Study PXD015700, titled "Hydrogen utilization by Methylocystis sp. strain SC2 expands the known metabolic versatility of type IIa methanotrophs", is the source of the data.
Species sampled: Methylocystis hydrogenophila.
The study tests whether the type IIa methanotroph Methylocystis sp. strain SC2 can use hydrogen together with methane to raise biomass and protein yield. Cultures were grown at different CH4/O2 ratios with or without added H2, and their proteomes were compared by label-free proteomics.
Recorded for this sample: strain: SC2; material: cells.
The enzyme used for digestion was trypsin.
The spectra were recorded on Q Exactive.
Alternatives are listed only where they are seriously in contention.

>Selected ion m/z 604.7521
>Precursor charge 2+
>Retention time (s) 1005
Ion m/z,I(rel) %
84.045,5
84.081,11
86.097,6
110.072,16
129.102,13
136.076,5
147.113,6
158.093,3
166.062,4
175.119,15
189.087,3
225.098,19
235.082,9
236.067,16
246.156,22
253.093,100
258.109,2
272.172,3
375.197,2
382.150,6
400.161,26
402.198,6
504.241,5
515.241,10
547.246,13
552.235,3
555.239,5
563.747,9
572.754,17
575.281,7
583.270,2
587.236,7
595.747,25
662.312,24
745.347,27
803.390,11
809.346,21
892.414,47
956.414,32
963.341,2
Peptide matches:
1. DHFM(ox)SAEEAR (secure, 99%)
Modifications: oxidation on M4; Chemical formula: C49H73N15O19S; Precursor error: -2.6 ppm; Matched intensity: 76%; Backbone bonds with an ion: 8 of 9; Neutral mass: 1207.490 Da; Order not shown by the fragments: D1-H2
Identified fragments: 84.045: immonium E-H2O; 110.072: immonium H; 158.093: y1-NH3; 175.119: y1; 225.098: a2; 235.082: b2-H2O; 246.156: y2; 253.093: b2; 375.197: y3; 382.150: b3-H2O; 400.161: b3; 504.241: y4; 572.754: precursor-CH4SO++; 575.281: y5; 595.747: precursor-H2O++; 662.312: y6; 745.347: y7-CH4SO; 809.346: y7; 892.414: y8-CH4SO; 956.414: y8